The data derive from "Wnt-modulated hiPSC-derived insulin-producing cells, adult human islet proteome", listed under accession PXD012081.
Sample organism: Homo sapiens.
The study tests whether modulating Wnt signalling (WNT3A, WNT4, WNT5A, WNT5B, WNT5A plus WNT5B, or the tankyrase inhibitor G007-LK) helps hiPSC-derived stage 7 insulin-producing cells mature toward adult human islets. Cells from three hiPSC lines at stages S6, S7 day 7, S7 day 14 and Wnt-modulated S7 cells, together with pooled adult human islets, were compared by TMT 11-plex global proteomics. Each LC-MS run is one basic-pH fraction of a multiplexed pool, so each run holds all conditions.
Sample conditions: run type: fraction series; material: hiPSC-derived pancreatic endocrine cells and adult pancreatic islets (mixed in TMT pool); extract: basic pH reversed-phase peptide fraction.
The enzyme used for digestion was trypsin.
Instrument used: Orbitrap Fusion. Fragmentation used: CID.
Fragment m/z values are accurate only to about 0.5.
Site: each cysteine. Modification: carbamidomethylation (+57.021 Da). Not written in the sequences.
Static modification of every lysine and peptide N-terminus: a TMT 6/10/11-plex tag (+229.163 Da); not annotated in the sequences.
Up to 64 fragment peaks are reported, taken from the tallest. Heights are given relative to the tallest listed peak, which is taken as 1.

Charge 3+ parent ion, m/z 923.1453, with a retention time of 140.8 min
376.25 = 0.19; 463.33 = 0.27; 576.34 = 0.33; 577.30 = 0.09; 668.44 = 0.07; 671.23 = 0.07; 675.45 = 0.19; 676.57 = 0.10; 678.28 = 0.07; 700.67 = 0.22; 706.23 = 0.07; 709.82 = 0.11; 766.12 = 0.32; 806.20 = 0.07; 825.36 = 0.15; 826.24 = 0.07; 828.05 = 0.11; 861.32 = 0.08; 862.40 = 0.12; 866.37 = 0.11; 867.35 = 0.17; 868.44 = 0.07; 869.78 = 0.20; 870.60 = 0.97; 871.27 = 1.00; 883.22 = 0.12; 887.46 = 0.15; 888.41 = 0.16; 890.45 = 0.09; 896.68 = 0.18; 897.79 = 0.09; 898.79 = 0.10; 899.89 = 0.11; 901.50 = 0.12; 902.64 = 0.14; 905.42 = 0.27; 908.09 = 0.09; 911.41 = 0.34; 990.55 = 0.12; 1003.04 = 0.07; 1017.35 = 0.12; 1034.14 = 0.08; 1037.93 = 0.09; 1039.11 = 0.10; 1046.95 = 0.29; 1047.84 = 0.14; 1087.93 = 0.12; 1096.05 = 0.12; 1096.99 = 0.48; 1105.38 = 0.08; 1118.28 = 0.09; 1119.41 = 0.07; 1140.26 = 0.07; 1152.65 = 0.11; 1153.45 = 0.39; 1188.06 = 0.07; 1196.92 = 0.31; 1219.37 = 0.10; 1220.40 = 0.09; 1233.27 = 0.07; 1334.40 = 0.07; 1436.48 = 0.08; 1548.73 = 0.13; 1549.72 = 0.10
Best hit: ADCPTMEAQTTLTTNDIVISK
Probability: 0.99
Could also be: none
Modified residues: only the fixed ones
Theoretical neutral mass: 2766.4185 Da
Share of listed intensity explained: 36%
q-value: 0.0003
Protein: Protein Red (IK, Q13123)
Residues: 261-281
Species: Homo sapiens
Residues whose order the peaks leave open: A1-M6, E7-A8, Q9-L12, T14-D16, V18-I19
Fragment ions:
376.25 = 0.19 [y1]; 463.33 = 0.27 [y2]; 576.34 = 0.33 [y3 or b3]; 577.30 = 0.09 [n/a]; 668.44 = 0.07 [n/a]; 671.23 = 0.07 [n/a]; 675.45 = 0.19 [y4]; 676.57 = 0.10 [y4 13C]; 678.28 = 0.07 [n/a]; 700.67 = 0.22 [n/a]; 706.23 = 0.07 [n/a]; 709.82 = 0.11 [n/a]; 766.12 = 0.32 [b12-H2O++]; 806.20 = 0.07 [n/a]; 825.36 = 0.15 [b13++]; 826.24 = 0.07 [n/a]; 828.05 = 0.11 [n/a]; 861.32 = 0.08 [n/a]; 862.40 = 0.12 [n/a]; 866.37 = 0.11 [n/a]; 867.35 = 0.17 [n/a]; 868.44 = 0.07 [n/a]; 869.78 = 0.20 [n/a]; 870.60 = 0.97 [n/a]; 871.27 = 1.00 [n/a]; 883.22 = 0.12 [n/a]; 887.46 = 0.15 [b6-H2O]; 888.41 = 0.16 [n/a]; 890.45 = 0.09 [n/a]; 896.68 = 0.18 [n/a]; 897.79 = 0.09 [n/a]; 898.79 = 0.10 [n/a]; 899.89 = 0.11 [n/a]; 901.50 = 0.12 [n/a]; 902.64 = 0.14 [n/a]; 905.42 = 0.27 [b6]; 908.09 = 0.09 [n/a]; 911.41 = 0.34 [n/a]; 990.55 = 0.12 [b16++]; 1003.04 = 0.07 [n/a]; 1017.35 = 0.12 [n/a]; 1034.14 = 0.08 [n/a]; 1037.93 = 0.09 [n/a]; 1039.11 = 0.10 [n/a]; 1046.95 = 0.29 [b17++]; 1047.84 = 0.14 [n/a]; 1087.93 = 0.12 [n/a]; 1096.05 = 0.12 [n/a]; 1096.99 = 0.48 [b18++ or y18++]; 1105.38 = 0.08 [b8]; 1118.28 = 0.09 [n/a]; 1119.41 = 0.07 [n/a]; 1140.26 = 0.07 [n/a]; 1152.65 = 0.11 [n/a]; 1153.45 = 0.39 [b19++]; 1188.06 = 0.07 [n/a]; 1196.92 = 0.31 [b20++]; 1219.37 = 0.10 [n/a]; 1220.40 = 0.09 [n/a]; 1233.27 = 0.07 [n/a]; 1334.40 = 0.07 [n/a]; 1436.48 = 0.08 [n/a]; 1548.73 = 0.13 [b12]; 1549.72 = 0.10 [b12 13C]